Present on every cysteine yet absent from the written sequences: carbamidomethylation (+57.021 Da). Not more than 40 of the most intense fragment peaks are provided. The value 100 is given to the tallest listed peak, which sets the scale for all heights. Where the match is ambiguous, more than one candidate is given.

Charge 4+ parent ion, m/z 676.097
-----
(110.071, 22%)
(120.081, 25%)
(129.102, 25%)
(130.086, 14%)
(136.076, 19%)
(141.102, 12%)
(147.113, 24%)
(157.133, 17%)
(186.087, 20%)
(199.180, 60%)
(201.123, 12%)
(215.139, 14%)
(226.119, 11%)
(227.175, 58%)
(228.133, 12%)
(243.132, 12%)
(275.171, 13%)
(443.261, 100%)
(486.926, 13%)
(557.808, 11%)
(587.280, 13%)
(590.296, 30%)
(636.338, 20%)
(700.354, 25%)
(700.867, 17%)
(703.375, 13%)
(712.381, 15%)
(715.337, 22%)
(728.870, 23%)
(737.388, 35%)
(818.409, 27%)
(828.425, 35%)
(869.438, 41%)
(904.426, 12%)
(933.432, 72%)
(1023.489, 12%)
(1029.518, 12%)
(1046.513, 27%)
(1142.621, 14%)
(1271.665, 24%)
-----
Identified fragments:
  129.102 y1-H2O
  130.086 y1-NH3
  147.113 y1
  186.087 internal QG
  199.180 a2
  215.139 internal IE-CO
  227.175 b2
  243.132 internal IE
  275.171 y2
  443.261 y4
  590.296 y5
  636.338 b10++
  703.375 y6
  728.870 b12++
  818.409 y7
  828.425 b14++
  869.438 y8-CH4SO
  933.432 y8
  1046.513 y9
  1142.621 b9
  1271.665 b10
Proposed sequence: LLIEM(ox)EQRLEQGQAIDDLM(ox)PAQK, probability 90%
Share of listed intensity explained: 68% | Bonds covered: 12 of 22 | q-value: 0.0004 | Measured neutral mass: 2700.359 Da

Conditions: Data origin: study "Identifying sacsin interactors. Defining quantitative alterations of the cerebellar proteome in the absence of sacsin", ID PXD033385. Species listed for the study: Homo sapiens and Mus musculus. Sample details: strain: C57BL/6; material: cerebellum; genotype: wild type; extract: whole tissue lysate (8 M urea); method: Orbitrap Exploris 480. Proteins were cut into peptides with trypsin. How were the ions fragmented? By HCD.